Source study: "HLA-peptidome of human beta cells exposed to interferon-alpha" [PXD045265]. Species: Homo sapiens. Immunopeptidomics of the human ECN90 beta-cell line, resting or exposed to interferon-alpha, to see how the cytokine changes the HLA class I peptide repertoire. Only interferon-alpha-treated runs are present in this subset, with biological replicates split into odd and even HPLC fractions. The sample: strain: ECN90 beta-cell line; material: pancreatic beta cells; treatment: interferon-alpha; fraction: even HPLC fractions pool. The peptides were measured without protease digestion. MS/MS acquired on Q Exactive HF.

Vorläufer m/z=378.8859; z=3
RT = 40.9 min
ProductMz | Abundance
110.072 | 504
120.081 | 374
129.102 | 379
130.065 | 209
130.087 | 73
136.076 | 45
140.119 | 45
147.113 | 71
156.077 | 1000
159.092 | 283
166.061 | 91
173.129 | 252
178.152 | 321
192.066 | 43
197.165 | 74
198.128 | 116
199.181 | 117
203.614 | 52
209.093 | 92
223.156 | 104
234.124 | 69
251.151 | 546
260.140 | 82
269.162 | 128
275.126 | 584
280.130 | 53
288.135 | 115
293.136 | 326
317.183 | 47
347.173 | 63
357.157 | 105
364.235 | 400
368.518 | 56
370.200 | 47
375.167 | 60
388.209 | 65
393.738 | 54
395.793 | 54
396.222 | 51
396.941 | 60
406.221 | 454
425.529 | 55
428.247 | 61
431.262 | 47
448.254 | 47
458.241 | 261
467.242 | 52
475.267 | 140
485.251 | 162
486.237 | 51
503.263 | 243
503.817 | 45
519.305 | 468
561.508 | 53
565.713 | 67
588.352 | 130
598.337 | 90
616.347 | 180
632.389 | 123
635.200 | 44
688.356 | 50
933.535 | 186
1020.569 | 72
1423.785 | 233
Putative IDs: {"KSTWLILHH": "almost certain"}
Monoisotopic mass: 1133.6346 Da | Precursor mass error: +1.2 ppm | Explained intensity: 49% | Backbone bonds with an ion: 6 of 8 | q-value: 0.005 | Protein match: Cytochrome b5 (CYB5A, P00167)
Explained peaks: 110.072 is imm H | 156.077 is y1 | 203.614 is y3^2 | 275.126 is y2-H2O | 293.136 is y2 | 317.183 is b3 | 357.157 is int STW-H2O | 364.235 is int ILH | 375.167 is int STW | 388.209 is y3-H2O | 406.221 is y3 | 475.267 is a4 | 485.251 is b4-H2O | 486.237 is b4-NH3 | 503.263 is b4 | 519.305 is y4 | 588.352 is a5 | 598.337 is b5-H2O | 616.347 is b5 | 632.389 is y5